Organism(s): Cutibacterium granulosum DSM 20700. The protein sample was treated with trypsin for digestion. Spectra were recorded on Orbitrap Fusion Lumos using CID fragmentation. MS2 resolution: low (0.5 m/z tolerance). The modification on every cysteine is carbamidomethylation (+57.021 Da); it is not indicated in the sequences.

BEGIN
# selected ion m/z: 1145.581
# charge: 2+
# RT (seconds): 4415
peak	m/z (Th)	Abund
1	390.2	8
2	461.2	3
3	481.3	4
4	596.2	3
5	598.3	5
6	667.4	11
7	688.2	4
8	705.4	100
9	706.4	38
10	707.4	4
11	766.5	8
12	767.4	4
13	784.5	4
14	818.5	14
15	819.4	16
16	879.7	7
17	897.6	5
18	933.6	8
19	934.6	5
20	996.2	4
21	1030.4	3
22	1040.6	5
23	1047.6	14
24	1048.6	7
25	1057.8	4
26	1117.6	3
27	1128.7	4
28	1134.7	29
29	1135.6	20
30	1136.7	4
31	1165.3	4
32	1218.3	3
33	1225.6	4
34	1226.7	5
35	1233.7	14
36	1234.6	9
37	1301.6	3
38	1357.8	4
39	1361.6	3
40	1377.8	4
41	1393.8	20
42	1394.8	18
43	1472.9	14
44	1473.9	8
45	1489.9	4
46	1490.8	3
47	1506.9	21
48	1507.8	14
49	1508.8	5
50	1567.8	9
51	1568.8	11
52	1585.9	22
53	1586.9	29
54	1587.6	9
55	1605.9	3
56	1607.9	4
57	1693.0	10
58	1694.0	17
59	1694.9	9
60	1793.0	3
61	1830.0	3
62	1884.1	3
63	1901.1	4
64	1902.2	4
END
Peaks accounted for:
390.2,y3
461.2,y4
481.3,b6-H2O
598.3,b7
667.4,b8-H2O
705.4,y6
706.4,y6+i
766.5,b9-H2O
767.4,b9-H2O+i
784.5,b9
818.5,y7
879.7,b10-H2O
897.6,b10
933.6,y8
934.6,y8+i
1040.6,b11-NH3
1047.6,y9
1048.6,y9+i
1057.8,b11
1117.6,y10-NH3
1128.7,a12
1134.7,y10
1135.6,y10+i
1226.7,b13-NH3
1233.7,y11
1234.6,y11+i
1357.8,b14
1393.8,y12
1394.8,y12+i
1472.9,b15
1473.9,b15+i
1489.9,y13-NH3
1490.8,y13-NH3+i
1506.9,y13
1507.8,y13+i
1567.8,b16-H2O
1568.8,b16-NH3
1585.9,b16
1605.9,y14
1693.0,y15
1830.0,b18
1884.1,b19-NH3
1901.1,b19
1902.2,b19+i
Putative peptide: AAGLDAVSVLCVSNDLPFAQSR - 99%
Chemical formula: C98H160N28O33S
Theoretical neutral mass: 2289.1423 Da
Cleavages seen: 12 of 21
Protein match: Thiol peroxidase (tpx, U1GFK4)
Residues: 70-91
Protein's organism: Cutibacterium granulosum
Measured neutral mass: 2289.147 Da